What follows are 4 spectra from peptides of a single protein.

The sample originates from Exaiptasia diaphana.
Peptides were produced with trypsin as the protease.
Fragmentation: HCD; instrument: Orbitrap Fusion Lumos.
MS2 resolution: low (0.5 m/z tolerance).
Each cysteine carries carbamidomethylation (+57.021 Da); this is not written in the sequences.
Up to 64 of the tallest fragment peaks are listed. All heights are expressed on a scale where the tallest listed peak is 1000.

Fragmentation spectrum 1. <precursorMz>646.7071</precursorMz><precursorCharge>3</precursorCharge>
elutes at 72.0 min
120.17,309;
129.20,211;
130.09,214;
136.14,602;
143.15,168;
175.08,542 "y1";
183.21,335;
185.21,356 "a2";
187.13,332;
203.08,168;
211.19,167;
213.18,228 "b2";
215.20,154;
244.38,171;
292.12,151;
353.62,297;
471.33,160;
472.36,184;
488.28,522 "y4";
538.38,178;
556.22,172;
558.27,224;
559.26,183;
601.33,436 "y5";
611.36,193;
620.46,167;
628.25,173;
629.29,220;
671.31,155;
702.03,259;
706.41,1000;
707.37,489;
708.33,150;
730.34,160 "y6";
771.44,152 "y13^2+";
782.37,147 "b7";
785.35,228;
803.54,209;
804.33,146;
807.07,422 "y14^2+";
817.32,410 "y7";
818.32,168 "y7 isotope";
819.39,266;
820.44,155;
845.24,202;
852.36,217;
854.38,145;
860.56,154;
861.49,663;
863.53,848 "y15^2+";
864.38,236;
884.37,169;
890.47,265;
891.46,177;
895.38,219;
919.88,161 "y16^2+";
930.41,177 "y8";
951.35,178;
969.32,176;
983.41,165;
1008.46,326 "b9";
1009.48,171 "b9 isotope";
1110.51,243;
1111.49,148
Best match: VLLANRDILLSELPTDR [0.99]

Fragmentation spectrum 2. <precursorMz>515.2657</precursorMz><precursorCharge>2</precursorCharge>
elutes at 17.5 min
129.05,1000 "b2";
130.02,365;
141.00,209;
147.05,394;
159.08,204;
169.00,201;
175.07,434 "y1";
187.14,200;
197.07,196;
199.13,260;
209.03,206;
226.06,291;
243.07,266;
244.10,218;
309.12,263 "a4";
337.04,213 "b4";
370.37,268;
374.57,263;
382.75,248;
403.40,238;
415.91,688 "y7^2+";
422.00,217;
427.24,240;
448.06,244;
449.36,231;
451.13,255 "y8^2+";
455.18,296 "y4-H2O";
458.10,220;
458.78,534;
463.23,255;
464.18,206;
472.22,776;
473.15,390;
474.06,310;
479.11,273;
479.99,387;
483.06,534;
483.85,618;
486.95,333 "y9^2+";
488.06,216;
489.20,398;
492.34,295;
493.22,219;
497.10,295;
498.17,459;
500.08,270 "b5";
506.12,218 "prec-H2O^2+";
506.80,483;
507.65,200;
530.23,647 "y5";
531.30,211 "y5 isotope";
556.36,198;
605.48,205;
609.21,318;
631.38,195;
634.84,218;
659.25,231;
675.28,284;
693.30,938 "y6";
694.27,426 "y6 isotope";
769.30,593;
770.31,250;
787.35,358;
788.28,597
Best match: GAAHYGGLQR [0.99]

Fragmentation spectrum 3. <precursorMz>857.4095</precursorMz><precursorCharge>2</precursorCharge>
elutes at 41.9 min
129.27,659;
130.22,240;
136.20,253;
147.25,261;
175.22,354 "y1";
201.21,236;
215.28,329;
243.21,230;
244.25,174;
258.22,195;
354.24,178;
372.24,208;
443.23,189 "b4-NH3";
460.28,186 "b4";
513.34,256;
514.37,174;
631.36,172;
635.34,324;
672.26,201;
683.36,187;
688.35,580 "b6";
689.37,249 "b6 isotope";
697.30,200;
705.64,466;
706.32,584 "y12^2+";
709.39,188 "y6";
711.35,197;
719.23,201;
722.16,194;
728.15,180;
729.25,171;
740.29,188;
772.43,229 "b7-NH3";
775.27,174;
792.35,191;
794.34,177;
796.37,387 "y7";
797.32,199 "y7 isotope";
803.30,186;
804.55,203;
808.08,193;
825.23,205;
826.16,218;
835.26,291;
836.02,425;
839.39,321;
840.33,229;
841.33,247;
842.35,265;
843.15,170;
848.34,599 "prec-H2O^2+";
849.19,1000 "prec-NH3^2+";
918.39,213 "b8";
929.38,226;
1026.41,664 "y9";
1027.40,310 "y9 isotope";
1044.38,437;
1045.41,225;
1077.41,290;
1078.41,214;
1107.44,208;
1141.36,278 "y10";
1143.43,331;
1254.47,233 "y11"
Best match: STDRLDTESFSNVSR [0.99]

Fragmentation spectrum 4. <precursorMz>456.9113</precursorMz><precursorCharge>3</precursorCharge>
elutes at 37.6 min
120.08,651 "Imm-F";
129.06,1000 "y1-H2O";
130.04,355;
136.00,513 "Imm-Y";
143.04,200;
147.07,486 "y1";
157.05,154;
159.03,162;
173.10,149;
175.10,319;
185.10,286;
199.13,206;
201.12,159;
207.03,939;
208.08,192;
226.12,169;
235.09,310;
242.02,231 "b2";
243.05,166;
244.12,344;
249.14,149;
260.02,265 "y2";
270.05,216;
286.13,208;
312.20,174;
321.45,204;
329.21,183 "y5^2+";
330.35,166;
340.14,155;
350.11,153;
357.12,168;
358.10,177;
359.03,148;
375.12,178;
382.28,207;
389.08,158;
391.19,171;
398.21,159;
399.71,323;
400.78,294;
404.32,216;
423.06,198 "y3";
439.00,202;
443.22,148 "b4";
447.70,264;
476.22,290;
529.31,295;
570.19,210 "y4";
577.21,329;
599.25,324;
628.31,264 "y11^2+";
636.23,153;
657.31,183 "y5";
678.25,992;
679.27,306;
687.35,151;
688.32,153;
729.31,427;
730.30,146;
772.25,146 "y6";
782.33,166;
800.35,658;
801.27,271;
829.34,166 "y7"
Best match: IKNSPGDSFYIK [0.99]

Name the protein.
Tight junction protein ZO-1-like (A0A913X555).